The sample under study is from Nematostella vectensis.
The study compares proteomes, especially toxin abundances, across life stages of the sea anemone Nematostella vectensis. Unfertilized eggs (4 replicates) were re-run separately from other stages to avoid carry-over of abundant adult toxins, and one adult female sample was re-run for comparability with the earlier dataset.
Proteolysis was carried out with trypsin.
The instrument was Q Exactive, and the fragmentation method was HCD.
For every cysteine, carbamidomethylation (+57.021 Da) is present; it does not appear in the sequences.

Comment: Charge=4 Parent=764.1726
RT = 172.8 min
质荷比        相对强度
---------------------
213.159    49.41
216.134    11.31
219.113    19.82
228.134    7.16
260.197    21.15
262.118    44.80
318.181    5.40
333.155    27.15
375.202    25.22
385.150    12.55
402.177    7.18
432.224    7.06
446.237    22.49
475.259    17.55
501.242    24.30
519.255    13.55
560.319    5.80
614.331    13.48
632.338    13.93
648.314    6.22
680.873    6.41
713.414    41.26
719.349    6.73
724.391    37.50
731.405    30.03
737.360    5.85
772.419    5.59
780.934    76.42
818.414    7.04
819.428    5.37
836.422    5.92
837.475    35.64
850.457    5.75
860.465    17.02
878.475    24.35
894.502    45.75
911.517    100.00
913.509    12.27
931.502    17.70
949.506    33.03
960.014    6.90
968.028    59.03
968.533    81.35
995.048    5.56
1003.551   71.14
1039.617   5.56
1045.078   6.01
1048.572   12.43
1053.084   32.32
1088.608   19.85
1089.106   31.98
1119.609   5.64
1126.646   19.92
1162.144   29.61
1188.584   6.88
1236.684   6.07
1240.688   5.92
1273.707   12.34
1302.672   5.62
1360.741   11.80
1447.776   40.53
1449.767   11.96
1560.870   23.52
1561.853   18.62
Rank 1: VLSAGFGVFAVAFNIISSFSKPTPNEILK
Reliability: 99%
Competing matches: none
Mods: none
Chemical formula: C145H225N33O39
Explained intensity: 85%
Cleavages seen: 18 of 28
Measured neutral mass: 3052.661 Da
Marked peaks: 911.517: y8, 968.533: y17^2+ isotope, 780.934: y14^2+, 1003.551: y18^2+, 968.028: y17^2+, 213.159: b2, 894.502: y16^2+, 262.118: FN internal, 713.414: y6, 1447.776: y13, 724.391: y13^2+, 837.475: y15^2+, 949.506: b10, 1053.084: y19^2+, 1089.106: y20^2+ isotope, 731.405: b8, 1162.144: y21^2+, 333.155: AFN internal, 375.202: FNI internal, 878.475: b9, 1560.870: y14, 446.237: AFNI internal, 260.197: y2, 1126.646: y10, 1088.608: y20^2+, 219.113: FA internal, 931.502: b10-18, 860.465: b9-18, 632.338: b7, 614.331: b7-18, 1048.572: b11, 1273.707: y11, 1360.741: y12, 216.134: SK internal, 228.134: NI internal, 432.224: VAFN internal, 680.873: y12^2+, 1119.609: b12, 772.419: y14-17^2+, 1039.617: y9, 995.048: y18-17^2+, 318.181: VFA internal